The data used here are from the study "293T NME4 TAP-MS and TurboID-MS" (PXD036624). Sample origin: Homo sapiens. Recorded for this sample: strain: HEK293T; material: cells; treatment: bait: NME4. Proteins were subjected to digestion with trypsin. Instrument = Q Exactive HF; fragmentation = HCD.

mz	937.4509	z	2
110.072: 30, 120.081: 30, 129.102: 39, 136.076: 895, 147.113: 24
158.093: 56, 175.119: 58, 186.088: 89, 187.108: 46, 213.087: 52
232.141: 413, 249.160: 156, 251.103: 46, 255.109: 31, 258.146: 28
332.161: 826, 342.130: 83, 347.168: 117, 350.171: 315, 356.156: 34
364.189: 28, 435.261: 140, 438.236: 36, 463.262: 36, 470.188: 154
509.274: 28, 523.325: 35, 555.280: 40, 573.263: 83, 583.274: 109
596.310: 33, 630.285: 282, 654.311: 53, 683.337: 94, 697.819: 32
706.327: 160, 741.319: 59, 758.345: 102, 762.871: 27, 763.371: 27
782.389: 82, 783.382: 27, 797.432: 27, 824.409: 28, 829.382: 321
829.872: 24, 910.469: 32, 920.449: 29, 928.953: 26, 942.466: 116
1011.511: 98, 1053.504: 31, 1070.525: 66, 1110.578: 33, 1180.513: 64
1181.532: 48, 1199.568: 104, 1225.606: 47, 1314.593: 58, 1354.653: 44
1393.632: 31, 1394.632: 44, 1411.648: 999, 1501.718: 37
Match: VSYIPDEQIAQGPEN(+0.98)GR (prob. 99%)
Modified residues: deamidation on N15 | Chemical formula: C80H124N22O30 | Monoisotopic mass: 1872.8854 Da | Error: +1.0 ppm | Intensity explained: 80% | Bond coverage: 14 of 16 | Protein: Insulin-like growth factor 2 mRNA-binding protein 1 (IGF2BP1, Q9NZI8) | Protein positions: 151-167 | Precursor neutral mass: 1872.887 Da | Residues whose order the peaks leave open: V1-S2, P13-E14
Peak labels: y13 = 1411.648, Y immonium = 136.076, b3-H2O = 332.161, y2 = 232.141, y8 = 829.382, b3 = 350.171, y6 = 630.285, y13 2+ = 706.327, internal-PDEQ = 470.188, y3 = 347.168, y9 = 942.466, internal-PDEQI = 583.274, y11 = 1199.568, y7 = 758.345, internal-QG = 186.088, internal-PDE = 342.130, y5 = 573.263, y10 = 1070.525, y7-NH3 = 741.319, y12 = 1314.593, y1 = 175.119, y1-NH3 = 158.093, internal-PDEQIA = 654.311, internal-PD = 213.087, b2 = 187.108, internal-SY = 251.103, y13-NH3 = 1394.632, y13-NH3 2+ = 697.819, y13-H2O = 1393.632, y10-NH3 = 1053.504, internal-SYI = 364.189, y14 2+ M+1 = 763.371, y14 2+ = 762.871